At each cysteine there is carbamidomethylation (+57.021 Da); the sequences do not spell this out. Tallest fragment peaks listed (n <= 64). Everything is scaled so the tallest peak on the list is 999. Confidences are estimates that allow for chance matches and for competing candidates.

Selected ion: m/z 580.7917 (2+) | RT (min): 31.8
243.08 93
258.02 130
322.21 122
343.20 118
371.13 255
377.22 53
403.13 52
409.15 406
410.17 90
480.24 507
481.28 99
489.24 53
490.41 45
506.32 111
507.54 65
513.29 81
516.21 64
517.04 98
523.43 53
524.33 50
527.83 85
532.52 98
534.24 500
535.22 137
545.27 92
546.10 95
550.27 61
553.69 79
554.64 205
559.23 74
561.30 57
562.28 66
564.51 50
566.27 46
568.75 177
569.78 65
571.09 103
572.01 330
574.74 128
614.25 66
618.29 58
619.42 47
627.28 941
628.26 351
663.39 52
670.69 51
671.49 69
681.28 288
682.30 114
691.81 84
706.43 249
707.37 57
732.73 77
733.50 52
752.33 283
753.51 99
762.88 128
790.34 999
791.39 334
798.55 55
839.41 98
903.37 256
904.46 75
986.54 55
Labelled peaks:
322.21  y2 +FR
409.15  y3 +S
480.24  y4 +A
627.28  y5 +F
790.34  y6 +Y
903.37  y7 +L
545.27  y9^2+ +GE
258.02  b3 +AGE
371.13  b4 +L
534.24  b5 +Y
681.28  b6 +F
752.33  b7 +A
839.41  b8 +S
986.54  b9 +F
516.21  b5-H2O
663.39  b6-H2O
343.20  a4
572.01  precursor-H2O^2+
410.17  y3 iso1
481.28  y4 iso1
535.22  b5 iso1
628.26  y5 iso1
682.30  b6 iso1
753.51  b7 iso1
791.39  y6 iso1
904.46  y7 iso1
Suggested sequence: AGELYFASFR, 99%
PTMs: none
Error: +2.3 ppm
Bond coverage: 8 of 9
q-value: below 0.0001
Neutral mass: 1159.569 Da

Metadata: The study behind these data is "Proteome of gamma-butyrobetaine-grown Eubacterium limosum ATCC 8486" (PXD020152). The sample analysed here came from Eubacterium limosum. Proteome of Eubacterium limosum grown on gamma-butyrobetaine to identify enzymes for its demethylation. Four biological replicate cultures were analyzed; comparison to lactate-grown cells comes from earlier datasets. Experimental condition: strain: ATCC 8486; genome: CP019962.1; material: cells; treatment: gamma-butyrobetaine as growth substrate; dose: 50 mM; medium: defined anaerobic low salt medium. Proteins were digested with trypsin. Spectrometer: Orbitrap Fusion. Expect fragment mass errors of up to 0.5 m/z.